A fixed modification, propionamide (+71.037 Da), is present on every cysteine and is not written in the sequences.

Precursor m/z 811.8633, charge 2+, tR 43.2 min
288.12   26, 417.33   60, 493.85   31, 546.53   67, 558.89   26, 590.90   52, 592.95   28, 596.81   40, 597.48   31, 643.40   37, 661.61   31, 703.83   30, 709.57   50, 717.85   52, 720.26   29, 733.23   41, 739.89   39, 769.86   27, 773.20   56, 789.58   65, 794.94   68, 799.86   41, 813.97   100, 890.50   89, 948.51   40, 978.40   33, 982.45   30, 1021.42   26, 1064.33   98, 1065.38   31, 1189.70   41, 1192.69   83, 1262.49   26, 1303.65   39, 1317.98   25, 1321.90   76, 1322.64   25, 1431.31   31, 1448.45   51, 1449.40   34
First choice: GMIEQCTNEEEIR (prob. 0.99)
Modified residues: only the fixed ones
Formula: C64H107N19O26S2
Error: +2.7 ppm
Cleavages seen: 10 of 12
From protein: Tyrosine--tRNA ligase (tyrS, A0A4P9C8D3)
Neutral mass: 1621.712 Da
Annotated peaks: y2 = 288.12; y3 = 417.33; y4 = 546.53; y9++ = 596.81; y10++ = 661.61; y11++ = 717.85; b6 = 733.23; y6 = 789.58; y7 = 890.50; b8 = 948.51; y8 = 1064.33; y8 iso1 = 1065.38; y9 = 1192.69; y10 = 1321.90

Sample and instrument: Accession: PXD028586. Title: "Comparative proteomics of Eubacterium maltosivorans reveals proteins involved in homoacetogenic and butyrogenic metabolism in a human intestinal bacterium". Biological source: Eubacterium maltosivorans. Cells harvested at late exponential phase; in-stage-tip preparation with DTT reduction, acrylamide alkylation, on-tip trypsin digestion on C18 membranes; nanoLC-MS/MS on an LTQ-Orbitrap XL. Digestion protease: trypsin. Precursor fragmentation: CID. Low-resolution MS/MS; allow 0.5 m/z on fragment masses.